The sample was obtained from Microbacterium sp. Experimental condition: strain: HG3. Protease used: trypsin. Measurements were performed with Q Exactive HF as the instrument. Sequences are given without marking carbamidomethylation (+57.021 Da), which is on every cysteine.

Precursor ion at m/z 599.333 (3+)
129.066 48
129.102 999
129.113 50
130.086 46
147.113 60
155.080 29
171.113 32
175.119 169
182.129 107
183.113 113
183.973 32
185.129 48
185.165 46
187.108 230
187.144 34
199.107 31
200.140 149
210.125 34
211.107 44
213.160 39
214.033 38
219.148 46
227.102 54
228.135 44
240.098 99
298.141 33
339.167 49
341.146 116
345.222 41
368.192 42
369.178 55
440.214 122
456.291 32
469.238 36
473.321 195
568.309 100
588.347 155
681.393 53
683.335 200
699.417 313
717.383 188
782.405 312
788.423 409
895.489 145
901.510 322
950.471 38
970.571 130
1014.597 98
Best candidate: DVKPENVLLAEDGRIK [0.99]
Modified residues: none | Theoretical neutral mass: 1794.9840 Da | Matched intensity: 70%
Marked peaks: 129.102 [y1-H2O]; 129.113 [immonium R]; 130.086 [y1-NH3]; 147.113 [y1]; 185.129 [internal LA]; 185.165 [internal VL-CO]; 187.108 [a2]; 199.107 [internal PE-CO]; 200.140 [y3-NH3²⁺]; 213.160 [internal VL]; 227.102 [internal PE]; 341.146 [internal PEN]; 440.214 [internal PENV]; 456.291 [y4-NH3]; 469.238 [internal KPEN]; 473.321 [y4]; 588.347 [y5]; 683.335 [b6]; 717.383 [y6]; 782.405 [b7]; 788.423 [y7]; 895.489 [b8]; 901.510 [y8]; 1014.597 [y9]